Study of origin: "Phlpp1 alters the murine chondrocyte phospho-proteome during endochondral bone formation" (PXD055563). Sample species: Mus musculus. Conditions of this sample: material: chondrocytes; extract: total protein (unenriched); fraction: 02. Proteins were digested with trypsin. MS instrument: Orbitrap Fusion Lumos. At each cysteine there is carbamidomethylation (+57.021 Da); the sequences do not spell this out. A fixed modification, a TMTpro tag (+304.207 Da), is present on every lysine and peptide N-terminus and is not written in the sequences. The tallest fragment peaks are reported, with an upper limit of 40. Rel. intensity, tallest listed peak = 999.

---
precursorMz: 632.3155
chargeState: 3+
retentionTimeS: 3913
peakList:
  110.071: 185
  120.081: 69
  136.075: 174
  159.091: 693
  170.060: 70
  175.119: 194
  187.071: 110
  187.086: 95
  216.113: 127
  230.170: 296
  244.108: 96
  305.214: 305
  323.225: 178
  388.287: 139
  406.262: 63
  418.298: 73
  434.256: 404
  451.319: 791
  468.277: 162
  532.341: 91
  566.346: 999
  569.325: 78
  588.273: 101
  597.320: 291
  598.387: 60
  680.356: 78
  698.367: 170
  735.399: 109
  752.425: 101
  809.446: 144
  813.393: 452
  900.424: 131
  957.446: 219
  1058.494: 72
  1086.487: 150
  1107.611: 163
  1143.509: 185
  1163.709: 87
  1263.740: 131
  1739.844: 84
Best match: EYTDSGEGWDK (secure)
Modifications: only the fixed ones
Precursor error: +0.3 ppm
Explained intensity: 73%
Cleavages seen: 10 of 10
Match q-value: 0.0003
Precursor neutral mass: 1893.925 Da
Order not fixed by the main ion series: none
What each peak is:
136.08,imm(Y)
159.09,imm(W)
187.07,internal GE
216.11,internal GW-CO
244.11,internal GW
305.21,tag ion
406.26,a1
434.26,b1
451.32,y1
566.35,y2
569.33,a2
597.32,b2
680.36,b3-H2O
698.37,b3
735.40,y3-NH3
752.43,y3
809.45,y4
813.39,b4
900.42,b5
957.45,b6
1058.49,a7
1086.49,b7
1143.51,b8